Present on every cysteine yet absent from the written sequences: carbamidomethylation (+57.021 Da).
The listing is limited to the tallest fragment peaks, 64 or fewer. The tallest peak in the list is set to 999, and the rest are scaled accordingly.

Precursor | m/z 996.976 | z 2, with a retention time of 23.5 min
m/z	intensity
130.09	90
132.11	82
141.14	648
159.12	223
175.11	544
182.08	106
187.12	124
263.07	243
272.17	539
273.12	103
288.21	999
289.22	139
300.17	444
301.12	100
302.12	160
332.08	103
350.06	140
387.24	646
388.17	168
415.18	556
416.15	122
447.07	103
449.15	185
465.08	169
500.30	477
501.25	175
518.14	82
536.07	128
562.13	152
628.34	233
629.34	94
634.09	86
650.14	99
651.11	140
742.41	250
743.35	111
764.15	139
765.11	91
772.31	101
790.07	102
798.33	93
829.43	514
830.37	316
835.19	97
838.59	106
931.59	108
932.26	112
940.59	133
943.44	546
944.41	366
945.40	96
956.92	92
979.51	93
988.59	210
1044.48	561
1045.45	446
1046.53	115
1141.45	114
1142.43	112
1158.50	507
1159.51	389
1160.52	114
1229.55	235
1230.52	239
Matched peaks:
- y2, 288.21
- y3, 387.24
- y9, 1044.48
- b3, 415.18
- y8, 943.44
- y1, 175.11
- a2, 272.17
- y7, 829.43
- y10, 1158.50
- y4, 500.30
- y9 iso1, 1045.45
- b2, 300.17
- y10 iso1, 1159.51
- y8 iso1, 944.41
- y7 iso1, 830.37
- y6, 742.41
- y11, 1229.55
- y5, 628.34
- imm. W, 159.12
- y4 iso1, 501.25
- y3 iso1, 388.17
- b4, 562.13
- b6, 764.15
- y16^2, 940.59
- b3 iso1, 416.15
- b8-NH3, 932.26
- y6 iso1, 743.35
- y14^2, 790.07
- b7, 835.19
- y5 iso1, 629.34
Candidates, best first:
* IWDM(ox)SDANTNSNQLVLR (confidence 99%)
Mods: oxidation on M4
Molecular formula: C83H133N25O30S
Matched intensity: 68%
Residues the ladder does not order: S5-D6

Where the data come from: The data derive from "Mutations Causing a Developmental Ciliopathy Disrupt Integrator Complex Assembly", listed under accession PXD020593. Species in the dataset: Drosophila melanogaster and Homo sapiens. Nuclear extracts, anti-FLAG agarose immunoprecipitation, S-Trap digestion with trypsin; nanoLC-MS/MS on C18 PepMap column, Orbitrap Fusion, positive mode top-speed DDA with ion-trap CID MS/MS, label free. The digest was prepared with trypsin. Instrument used: Orbitrap Fusion. Fragments were measured at unit resolution, so match them within 0.5 m/z.